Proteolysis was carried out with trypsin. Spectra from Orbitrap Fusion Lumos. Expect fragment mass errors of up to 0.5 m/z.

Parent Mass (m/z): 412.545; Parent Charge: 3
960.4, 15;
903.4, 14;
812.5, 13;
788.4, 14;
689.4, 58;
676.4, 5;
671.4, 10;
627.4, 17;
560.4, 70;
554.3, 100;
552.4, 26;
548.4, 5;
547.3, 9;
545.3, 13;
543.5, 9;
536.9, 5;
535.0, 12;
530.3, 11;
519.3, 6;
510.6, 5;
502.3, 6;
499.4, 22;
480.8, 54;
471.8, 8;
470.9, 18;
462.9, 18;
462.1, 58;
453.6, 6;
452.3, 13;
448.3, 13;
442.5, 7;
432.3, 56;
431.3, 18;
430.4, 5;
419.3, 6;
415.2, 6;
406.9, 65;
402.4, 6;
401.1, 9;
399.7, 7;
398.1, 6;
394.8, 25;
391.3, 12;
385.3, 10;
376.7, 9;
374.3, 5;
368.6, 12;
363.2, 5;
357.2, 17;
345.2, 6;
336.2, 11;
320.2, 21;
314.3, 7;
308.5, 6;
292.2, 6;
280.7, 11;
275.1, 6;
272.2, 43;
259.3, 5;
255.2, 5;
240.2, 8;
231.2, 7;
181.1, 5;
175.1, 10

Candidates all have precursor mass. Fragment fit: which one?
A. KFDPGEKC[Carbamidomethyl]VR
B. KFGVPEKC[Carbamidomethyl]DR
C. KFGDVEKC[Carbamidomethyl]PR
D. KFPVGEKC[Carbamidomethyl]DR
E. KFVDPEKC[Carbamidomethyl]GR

Best fit: C

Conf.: 99%
Matched peaks:
y9++	554.3
y4+	560.4
precursor-H2O+++	406.9
y5+	689.4
y3+	432.3
y8++	480.8
y2+	272.2
y6++	394.8
b4-NH3+	431.3
y8+	960.4
y7+	903.4
y6+	788.4
y7++	452.3
y9-H2O++	545.3
b4+	448.3
y5-H2O++	336.2
b5-NH3+	530.3
y4++	280.7
y1+	175.1
y5-H2O+	671.4
b5+	547.3
y5++	345.2
y3-NH3+	415.2
y2-NH3+	255.2
b6+	676.4